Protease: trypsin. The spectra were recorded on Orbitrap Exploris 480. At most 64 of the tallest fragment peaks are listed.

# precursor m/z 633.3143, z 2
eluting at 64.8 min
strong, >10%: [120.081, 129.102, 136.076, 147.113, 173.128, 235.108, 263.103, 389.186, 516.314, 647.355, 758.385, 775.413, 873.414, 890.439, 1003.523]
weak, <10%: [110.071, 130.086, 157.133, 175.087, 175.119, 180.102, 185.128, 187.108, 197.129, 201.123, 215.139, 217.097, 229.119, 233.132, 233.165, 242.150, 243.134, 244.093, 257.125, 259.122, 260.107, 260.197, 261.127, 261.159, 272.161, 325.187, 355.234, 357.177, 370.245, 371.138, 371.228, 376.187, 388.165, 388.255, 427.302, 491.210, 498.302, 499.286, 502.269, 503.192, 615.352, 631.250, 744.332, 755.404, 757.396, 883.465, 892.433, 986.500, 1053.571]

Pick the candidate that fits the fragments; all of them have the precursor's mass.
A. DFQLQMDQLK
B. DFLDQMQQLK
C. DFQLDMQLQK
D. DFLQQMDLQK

Option B: DFLDQMQQLK. A count of matched b and y ions gives 6 for A, 12 for B, 7 for C and 7 for D.

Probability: 99%
Matched peaks: 120.081: immonium F | 129.102: y1-H2O | 130.086: y1-NH3 | 147.113: y1 | 201.123: LD-CO internal | 229.119: LD internal | 233.165: FL-CO internal | 235.108: a2 | 242.150: QL internal | 244.093: DQ internal | 257.125: QQ internal | 260.107: QM internal | 260.197: y2 | 261.159: FL internal | 263.103: b2 | 357.177: LDQ internal | 370.245: y3-H2O | 371.228: y3-NH3 | 376.187: b3 | 388.165: QMQ internal | 388.255: y3 | 491.210: b4 | 498.302: y4-H2O | 499.286: y4-NH3 | 502.269: y8++ | 503.192: DQMQ internal | 516.314: y4 | 647.355: y5 | 758.385: y6-NH3 | 775.413: y6 | 873.414: y7-NH3 | 890.439: y7 | 986.500: y8-NH3 | 1003.523: y8